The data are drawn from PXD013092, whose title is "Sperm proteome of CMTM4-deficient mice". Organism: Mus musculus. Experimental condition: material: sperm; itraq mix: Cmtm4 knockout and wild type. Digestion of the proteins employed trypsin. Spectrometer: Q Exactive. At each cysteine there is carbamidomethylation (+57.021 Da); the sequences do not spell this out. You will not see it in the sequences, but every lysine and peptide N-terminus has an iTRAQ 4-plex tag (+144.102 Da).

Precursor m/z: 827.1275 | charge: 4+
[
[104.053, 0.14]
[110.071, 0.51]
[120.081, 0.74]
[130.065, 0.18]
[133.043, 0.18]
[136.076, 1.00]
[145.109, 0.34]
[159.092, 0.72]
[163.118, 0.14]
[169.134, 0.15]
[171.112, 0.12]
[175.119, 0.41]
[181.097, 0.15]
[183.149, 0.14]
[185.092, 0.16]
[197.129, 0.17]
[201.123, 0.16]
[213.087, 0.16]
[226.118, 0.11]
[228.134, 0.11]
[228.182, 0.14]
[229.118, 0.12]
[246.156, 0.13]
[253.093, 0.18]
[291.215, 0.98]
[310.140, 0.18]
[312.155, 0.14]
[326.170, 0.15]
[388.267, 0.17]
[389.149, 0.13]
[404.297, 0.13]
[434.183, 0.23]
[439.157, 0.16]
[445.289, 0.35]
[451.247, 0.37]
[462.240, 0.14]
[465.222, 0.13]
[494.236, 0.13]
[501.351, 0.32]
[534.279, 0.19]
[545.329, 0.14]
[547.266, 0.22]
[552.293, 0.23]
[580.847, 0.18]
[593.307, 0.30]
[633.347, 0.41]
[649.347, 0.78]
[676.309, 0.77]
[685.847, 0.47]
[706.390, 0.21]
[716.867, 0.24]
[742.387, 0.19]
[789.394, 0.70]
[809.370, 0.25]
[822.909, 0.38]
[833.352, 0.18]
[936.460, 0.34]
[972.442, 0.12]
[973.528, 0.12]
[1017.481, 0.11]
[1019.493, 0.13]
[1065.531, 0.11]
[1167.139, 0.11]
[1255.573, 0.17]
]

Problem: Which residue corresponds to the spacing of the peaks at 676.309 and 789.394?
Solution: A residue mass of 113.084, that of leucine or isoleucine (L/I), matches the observed gap of 113.085.

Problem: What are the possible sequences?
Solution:
- ECIELFTTMETLGEHDPWYCPTCK (confident)

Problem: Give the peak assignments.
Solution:
  104.053 immonium M
  110.071 immonium H
  120.081 immonium F
  133.043 immonium C(cam)
  136.076 immonium Y
  145.109 tag ion
  159.092 immonium W
  171.112 internal LG
  185.092 internal DP-CO
  213.087 internal DP
  246.156 a1
  253.093 internal HD
  291.215 y1
  434.183 b2
  439.157 internal GEHD
  451.247 y2
  534.279 y3-H2O
  547.266 b3
  552.293 y3
  649.347 y4
  676.309 b4
  789.394 b5
  809.370 y5
  936.460 b6
  972.442 y6
  1019.493 b7-H2O
  1255.573 y8

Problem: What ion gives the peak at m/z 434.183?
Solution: mz=434.183; ion=b2; description=the first 2 residues (EC), charge 1+

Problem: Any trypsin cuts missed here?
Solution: No missed sites.

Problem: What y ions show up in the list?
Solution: y1, y2, y3, y4, y5, y6 and y8.